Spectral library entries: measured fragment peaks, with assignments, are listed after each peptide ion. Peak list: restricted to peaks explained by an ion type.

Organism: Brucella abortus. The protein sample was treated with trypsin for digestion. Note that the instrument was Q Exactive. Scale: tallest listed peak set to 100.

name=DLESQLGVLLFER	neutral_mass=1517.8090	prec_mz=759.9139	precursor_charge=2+
| 1290.703 | 11 | y11
| 1161.667 | 37 | y10
| 1074.627 | 15 | y9
| 946.574 | 58 | y8
| 833.491 | 100 | y7
| 776.465 | 14 | y6
| 686.336 | 5 | b6
| 677.400 | 29 | y5
| 573.253 | 3 | b5
| 564.313 | 18 | y4
| 451.230 | 16 | y3
| 445.194 | 4 | b4
| 427.180 | 3 | b4-H2O
| 358.162 | 12 | b3
| 304.162 | 4 | y2
| 229.119 | 33 | b2
| 216.099 | 10 | internal SQ
| 201.124 | 63 | a2
| 175.120 | 16 | y1
Probability: 99%

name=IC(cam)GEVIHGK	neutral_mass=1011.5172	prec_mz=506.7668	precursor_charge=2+
| 899.442 | 94 | y8
| 739.409 | 100 | y7
| 553.347 | 13 | y5
| 454.281 | 17 | y4
| 450.221 | 26 | y8^2
| 446.170 | 11 | internal C(cam)GEV
| 347.102 | 9 | internal C(cam)GE
| 341.193 | 88 | y3
| 274.123 | 13 | b2
| 246.129 | 10 | a2
| 204.134 | 11 | y2
| 186.124 | 10 | y2-H2O
| 147.113 | 9 | y1
| 133.044 | 16 | imm. C(cam)
| 130.087 | 10 | y1-NH3
| 129.103 | 76 | y1-H2O
Probability: 99%

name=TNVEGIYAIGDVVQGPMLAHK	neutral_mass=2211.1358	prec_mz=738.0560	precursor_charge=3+
| 1435.757 | 19 | y14
| 1364.740 | 15 | y13
| 1251.651 | 66 | y12
| 1079.608 | 7 | y10
| 980.540 | 34 | y9
| 881.468 | 26 | y8
| 864.445 | 33 | y8-NH3
| 753.407 | 49 | y7
| 696.387 | 19 | y6
| 405.213 | 18 | internal GIYA
| 355.209 | 16 | y3
| 334.178 | 9 | internal GIY
| 315.166 | 8 | b3
| 300.156 | 5 | internal EGI
| 298.141 | 5 | b3-NH3
| 286.141 | 8 | internal VEG
| 284.174 | 7 | y2
| 266.161 | 5 | y2-H2O
| 235.109 | 8 | internal YA
| 228.135 | 6 | internal VQ
| 216.099 | 100 | b2
| 209.104 | 5 | internal AH
| 200.140 | 32 | internal VQ-CO
| 199.072 | 6 | b2-NH3
| 188.104 | 5 | a2
| 147.113 | 16 | y1
| 136.076 | 26 | imm. Y
| 130.087 | 7 | y1-NH3
Probability: 99%

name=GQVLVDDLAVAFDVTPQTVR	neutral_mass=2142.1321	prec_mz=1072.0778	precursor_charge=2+
| 1303.698 | 51 | y12
| 1232.661 | 28 | y11
| 1133.601 | 100 | y10
| 1063.566 | 26 | precursor-NH3^2
| 1062.547 | 53 | y9
| 915.495 | 16 | y8
| 800.453 | 17 | y7
| 600.348 | 51 | y5
| 398.242 | 14 | b4
| 285.156 | 47 | b3
| 186.089 | 19 | b2
Probability: 99%